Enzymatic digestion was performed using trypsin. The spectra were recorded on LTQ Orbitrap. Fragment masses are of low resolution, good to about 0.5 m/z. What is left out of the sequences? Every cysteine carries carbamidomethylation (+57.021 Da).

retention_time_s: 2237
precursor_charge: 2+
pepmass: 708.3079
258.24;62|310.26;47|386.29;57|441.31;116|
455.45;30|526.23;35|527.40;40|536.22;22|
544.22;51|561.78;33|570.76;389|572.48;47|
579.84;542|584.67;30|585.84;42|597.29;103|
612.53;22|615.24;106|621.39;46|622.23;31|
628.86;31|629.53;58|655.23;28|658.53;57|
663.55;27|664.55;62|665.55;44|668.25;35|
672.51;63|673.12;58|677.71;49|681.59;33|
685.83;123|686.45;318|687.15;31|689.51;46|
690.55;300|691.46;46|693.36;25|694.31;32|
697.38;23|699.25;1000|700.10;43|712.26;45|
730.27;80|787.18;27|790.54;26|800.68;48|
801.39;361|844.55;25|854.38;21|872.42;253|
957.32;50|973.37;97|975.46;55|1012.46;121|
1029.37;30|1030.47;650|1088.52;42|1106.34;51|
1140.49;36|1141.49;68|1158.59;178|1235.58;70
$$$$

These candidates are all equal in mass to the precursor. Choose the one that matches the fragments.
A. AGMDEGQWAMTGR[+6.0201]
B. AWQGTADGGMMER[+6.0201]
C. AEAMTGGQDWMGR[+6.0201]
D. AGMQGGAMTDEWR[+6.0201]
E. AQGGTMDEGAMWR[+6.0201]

B
b and y ions matched to peaks: 3 for A, 22 for B, 3 for C, 3 for D and 4 for E.

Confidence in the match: almost certain
Peak identities:
- 310.26: y2
- 441.31: y3
- 572.48: y4
- 686.45: y6
- 801.39: y7
- 872.42: y8
- 973.37: y9
- 1030.47: y10
- 1158.59: y11
- 579.84: y11++
- 258.24: b2
- 386.29: b3
- 615.24: b6
- 844.55: b9
- 975.46: b10
- 1235.58: b12
- 854.38: y8-H2O
- 1012.46: y10-H2O
- 1140.49: y11-H2O
- 1141.49: y11-NH3
- 526.23: b5-H2O
- 527.40: b5-NH3
- 597.29: b6-H2O
- 1088.52: b11-H2O
- 699.25: precursor-H2O++